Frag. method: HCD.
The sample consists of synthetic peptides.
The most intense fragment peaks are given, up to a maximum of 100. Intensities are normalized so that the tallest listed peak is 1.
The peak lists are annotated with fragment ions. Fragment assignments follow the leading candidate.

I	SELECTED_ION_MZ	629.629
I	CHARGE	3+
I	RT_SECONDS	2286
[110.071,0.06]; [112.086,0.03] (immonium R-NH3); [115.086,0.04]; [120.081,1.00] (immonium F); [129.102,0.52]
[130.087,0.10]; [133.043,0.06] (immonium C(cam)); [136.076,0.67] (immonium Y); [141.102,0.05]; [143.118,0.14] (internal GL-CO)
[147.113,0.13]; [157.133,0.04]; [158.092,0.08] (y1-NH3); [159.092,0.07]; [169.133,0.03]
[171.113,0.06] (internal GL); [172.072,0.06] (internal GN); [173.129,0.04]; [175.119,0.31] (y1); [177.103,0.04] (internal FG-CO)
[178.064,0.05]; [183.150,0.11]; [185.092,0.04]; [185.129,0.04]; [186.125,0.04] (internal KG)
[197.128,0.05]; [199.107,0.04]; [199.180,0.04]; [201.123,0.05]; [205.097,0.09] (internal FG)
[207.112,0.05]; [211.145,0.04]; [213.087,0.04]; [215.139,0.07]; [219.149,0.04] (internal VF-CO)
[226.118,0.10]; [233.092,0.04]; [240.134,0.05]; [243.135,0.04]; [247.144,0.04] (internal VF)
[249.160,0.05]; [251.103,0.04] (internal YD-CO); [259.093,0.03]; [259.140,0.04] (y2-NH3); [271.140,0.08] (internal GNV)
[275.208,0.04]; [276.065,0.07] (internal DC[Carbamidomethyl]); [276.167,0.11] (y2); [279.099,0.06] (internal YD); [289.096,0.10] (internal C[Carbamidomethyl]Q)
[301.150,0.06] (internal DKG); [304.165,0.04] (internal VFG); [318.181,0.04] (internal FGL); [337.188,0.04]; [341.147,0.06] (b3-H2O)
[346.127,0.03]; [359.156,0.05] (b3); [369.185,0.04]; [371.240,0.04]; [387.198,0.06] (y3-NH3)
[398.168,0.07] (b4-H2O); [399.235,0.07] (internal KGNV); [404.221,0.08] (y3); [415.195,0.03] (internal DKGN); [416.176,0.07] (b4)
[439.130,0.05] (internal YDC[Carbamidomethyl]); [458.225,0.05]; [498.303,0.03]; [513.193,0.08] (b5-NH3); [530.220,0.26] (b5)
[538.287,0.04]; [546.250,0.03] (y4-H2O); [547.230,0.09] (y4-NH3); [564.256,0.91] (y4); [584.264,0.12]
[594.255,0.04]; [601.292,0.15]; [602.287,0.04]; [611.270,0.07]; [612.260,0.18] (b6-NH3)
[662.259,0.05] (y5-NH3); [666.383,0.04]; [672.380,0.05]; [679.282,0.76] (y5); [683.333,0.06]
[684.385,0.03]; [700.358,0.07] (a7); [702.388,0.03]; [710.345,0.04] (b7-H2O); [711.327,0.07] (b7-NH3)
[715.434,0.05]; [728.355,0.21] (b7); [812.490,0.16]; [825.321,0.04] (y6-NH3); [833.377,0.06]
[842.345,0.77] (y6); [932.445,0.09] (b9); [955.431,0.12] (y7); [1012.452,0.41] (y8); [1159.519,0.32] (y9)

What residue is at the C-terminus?
Arginine, i.e. R.

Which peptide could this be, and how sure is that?
DDKGNVVFGLYDC[Carbamidomethyl]QTR (0.99)

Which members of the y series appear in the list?
y1, y2, y3, y4, y5, y6, y7, y8 and y9.

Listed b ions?
b3, b4, b5, b7 and b9.